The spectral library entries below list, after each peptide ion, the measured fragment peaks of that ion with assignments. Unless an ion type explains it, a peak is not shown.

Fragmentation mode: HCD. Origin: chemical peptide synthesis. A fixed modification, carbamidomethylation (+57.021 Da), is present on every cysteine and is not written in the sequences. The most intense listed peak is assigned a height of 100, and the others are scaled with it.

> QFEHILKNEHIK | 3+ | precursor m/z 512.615
110.070 2 Imm-H
120.080 2 Imm-F
129.102 10 y1-H2O
130.085 2 y1-NH3
147.113 5 y1
260.196 2 y2
267.108 2 EH internal
384.720 2 y6(2+)
441.264 3 y7(2+)
497.806 2 y8(2+)
506.612 58 prec-H2O(3+)
506.942 100 prec-NH3(3+)
524.229 3 b4-H2O
525.210 2 b4-NH3
566.334 3 y9(2+)
622.332 2 y5-H2O
629.820 3 b10-H2O(2+)
630.314 6 b10-NH3(2+)
630.849 4 y10(2+)
638.293 3 b5-NH3
640.341 5 y5
686.368 3 b11-H2O(2+)
686.858 4 b11-NH3(2+)
704.394 3 y11(2+)
750.396 1 b6-H2O
751.384 2 b6-NH3
768.436 2 y6
881.518 2 y7
Probability correct: 99%

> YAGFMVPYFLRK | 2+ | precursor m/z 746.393
104.053 5 Imm-M
120.081 16 Imm-F
129.102 10 y1-H2O
136.076 46 Imm-Y
147.112 5 y1
177.102 6 GF-CO internal
203.120 5 MV-CO internal
205.097 6 GF internal
207.112 35 a2
231.114 3 MV internal
233.128 4 PY-CO internal
235.107 30 b2
251.122 4 FM-CO internal
261.123 11 PY internal
261.159 4 FL internal
276.133 16 AGF internal
279.116 4 FM internal
286.187 4 y2-NH3
292.128 34 b3
303.213 3 y2
336.136 11 GFM internal
399.270 3 y3-NH3
407.171 6 AGFM internal
408.191 14 PYF internal
411.202 17 a4
439.196 6 b4
521.276 4 PYFL internal
546.339 5 y4-NH3
563.368 5 y4
677.375 7 PYFLR internal
726.432 6 y5
806.456 16 y6-NH3
823.481 100 y6
905.529 3 y7-NH3
922.551 22 y7
1053.589 23 y8
1200.653 6 y9
1257.680 18 y10
1328.717 4 y11
Probability correct: 99%